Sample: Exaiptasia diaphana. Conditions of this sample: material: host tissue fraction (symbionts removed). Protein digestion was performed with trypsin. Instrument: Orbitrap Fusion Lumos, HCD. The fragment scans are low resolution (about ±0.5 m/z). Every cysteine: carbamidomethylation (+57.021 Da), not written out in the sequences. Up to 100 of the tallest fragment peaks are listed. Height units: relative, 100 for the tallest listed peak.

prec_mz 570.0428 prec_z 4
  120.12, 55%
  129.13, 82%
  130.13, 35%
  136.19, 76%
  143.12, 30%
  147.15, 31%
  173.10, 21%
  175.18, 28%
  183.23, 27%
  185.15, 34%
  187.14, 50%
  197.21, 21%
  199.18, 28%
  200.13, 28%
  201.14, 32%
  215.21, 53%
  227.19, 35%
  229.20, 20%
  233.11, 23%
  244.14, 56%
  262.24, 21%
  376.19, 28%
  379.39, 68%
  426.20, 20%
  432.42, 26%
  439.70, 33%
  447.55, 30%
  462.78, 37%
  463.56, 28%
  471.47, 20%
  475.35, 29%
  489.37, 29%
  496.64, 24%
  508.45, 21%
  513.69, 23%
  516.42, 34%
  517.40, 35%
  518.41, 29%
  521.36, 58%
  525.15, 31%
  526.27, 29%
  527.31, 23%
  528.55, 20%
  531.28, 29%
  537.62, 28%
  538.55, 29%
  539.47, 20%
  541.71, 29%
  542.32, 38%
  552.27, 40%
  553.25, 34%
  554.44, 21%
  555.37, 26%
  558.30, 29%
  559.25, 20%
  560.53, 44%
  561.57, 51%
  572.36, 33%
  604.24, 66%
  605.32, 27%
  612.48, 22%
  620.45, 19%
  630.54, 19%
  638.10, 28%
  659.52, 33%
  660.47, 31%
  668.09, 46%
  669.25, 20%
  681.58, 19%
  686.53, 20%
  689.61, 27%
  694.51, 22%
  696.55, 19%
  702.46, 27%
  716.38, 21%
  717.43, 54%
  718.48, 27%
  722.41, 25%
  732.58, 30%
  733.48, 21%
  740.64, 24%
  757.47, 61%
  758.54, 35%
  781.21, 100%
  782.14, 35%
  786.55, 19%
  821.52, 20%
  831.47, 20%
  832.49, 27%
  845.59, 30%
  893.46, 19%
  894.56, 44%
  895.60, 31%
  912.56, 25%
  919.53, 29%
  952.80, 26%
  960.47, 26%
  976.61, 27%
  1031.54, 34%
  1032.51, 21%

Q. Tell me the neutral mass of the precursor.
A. 2276.142 Da; that is (m/z − 1.00728) times 4.

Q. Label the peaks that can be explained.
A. 175.18: y(1), 432.42: y(3), 531.28: y(4), 757.47: y(6), 894.56: y(7), 604.24: y(10)^2, 668.09: y(11)^2, 732.58: y(12)^2, 781.21: y(13)^2, 845.59: y(14)^2, 952.80: y(16)^2, 489.37: b(4), 717.43: b(6), 183.23: a(2), 379.39: y(9)^3 or y(6)^2, 136.19: immonium Y, 718.48: b(6) M+1, 758.54: y(6) M+1, 895.60: y(7) M+1

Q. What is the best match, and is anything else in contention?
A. LPYDVEPEQALKHPEVQER (firm)